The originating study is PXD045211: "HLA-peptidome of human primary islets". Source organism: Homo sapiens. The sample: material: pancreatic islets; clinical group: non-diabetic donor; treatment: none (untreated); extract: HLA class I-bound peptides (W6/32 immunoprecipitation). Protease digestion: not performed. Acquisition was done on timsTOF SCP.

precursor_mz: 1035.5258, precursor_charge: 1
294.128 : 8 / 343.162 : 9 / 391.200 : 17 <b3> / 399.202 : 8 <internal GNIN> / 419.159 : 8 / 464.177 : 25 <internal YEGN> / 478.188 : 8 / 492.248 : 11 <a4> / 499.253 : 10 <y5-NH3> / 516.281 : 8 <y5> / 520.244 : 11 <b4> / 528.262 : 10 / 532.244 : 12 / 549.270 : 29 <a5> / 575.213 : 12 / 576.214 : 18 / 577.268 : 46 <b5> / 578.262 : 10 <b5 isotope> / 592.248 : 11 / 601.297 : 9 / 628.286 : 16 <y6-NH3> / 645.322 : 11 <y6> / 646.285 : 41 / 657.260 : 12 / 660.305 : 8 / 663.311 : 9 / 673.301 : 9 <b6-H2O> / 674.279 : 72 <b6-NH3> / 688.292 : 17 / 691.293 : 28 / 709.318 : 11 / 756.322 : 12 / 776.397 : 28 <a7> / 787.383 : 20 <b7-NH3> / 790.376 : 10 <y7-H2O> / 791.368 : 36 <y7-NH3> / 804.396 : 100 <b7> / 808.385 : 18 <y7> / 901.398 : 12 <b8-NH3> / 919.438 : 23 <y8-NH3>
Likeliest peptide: VQYEGNINV, probability 99%
PTMs: none
Elemental formula: C45H70N12O16
Cleavages seen: 5 of 8
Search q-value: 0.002
Protein: Schlafen family member 5 (SLFN5, Q08AF3)
Neutral mass: 1034.519 Da